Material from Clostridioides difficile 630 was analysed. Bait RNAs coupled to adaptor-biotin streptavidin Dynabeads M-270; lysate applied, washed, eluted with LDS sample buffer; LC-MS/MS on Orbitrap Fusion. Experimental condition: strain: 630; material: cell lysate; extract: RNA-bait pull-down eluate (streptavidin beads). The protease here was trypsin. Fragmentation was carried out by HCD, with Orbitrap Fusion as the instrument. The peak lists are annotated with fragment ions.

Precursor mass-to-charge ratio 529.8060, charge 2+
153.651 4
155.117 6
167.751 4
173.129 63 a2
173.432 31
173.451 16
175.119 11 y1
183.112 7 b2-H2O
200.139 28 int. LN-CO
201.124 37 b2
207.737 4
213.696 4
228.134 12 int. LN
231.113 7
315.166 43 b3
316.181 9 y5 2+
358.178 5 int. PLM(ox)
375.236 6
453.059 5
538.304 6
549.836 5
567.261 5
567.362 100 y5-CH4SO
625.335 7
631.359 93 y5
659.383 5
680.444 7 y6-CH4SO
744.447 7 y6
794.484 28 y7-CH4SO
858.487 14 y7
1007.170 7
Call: SLNIPLM(ox)VR (very high)
Elemental formula: C46H83N13O13S | Precursor error: +1.9 ppm | Intensity explained: 79% | Bond coverage: 4 of 8 | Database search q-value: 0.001 | Taxon: Clostridioides difficile | Neutral mass: 1057.597 Da | Order not shown by the fragments: S1-L2, P5-V8